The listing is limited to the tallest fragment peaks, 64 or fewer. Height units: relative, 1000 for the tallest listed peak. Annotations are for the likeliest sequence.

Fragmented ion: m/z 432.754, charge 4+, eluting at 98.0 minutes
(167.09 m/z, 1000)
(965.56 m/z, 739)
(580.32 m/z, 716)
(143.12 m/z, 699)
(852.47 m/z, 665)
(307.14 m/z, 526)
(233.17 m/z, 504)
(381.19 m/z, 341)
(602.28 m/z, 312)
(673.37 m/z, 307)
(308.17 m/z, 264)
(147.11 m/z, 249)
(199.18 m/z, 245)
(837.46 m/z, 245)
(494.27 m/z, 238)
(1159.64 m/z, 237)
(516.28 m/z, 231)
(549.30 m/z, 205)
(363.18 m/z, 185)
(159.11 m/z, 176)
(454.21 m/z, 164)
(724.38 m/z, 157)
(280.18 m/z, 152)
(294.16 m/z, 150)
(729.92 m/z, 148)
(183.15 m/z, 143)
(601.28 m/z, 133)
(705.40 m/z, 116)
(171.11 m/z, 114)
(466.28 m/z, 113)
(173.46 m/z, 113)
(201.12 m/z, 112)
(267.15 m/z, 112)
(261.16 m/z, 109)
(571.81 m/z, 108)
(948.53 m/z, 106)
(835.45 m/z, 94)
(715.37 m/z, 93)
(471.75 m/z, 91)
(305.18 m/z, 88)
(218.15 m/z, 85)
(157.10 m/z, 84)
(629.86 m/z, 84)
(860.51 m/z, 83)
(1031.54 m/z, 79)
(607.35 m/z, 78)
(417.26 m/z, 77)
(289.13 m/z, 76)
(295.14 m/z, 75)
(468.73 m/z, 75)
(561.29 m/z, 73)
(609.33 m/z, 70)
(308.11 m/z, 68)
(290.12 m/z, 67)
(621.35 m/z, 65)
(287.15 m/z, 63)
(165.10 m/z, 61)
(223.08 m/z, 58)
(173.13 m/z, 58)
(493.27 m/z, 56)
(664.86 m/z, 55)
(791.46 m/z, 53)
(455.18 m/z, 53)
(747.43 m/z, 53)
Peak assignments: y(1)+ at 147.11, y(2)+ at 218.15, y(3)+ at 305.18, y(5)+ at 549.30, y(6)+ at 705.40, y(7)+ at 852.47, y(8)+ at 965.56, y(9)+ at 1159.64, y(9)++ at 580.32, y(10)++ at 629.86, y(11)++ at 673.37, y(12)++ at 729.92, b(2)+ at 157.10, y(2)-NH3+ at 201.12, y(7)-NH3+ at 835.45, y(8)-NH3+ at 948.53, y(9)-NH3++ at 571.81, y(10)-NH3++ at 621.35, y(11)-NH3++ at 664.86, internal-SVH[Carbamidomethyl]-H2O at 363.18, internal-SVH[Carbamidomethyl] at 381.19, internal-LFR at 417.26, internal-ISVH[Carbamidomethyl] at 494.27
Likeliest peptide: VGLISVH[Carbamidomethyl]LFRPFSAK
P(correct): 90%
Mods: carbamidomethylation on H7
Backbone bonds with an ion: 12 of 14
Precursor neutral mass: 1726.987 Da

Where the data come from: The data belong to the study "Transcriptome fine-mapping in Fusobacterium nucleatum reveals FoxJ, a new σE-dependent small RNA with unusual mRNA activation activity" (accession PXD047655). Sample from Fusobacterium nucleatum subsp. nucleatum ATCC 23726. Enzyme used for proteolysis: trypsin. Instrument: Orbitrap Fusion (fragmentation by HCD).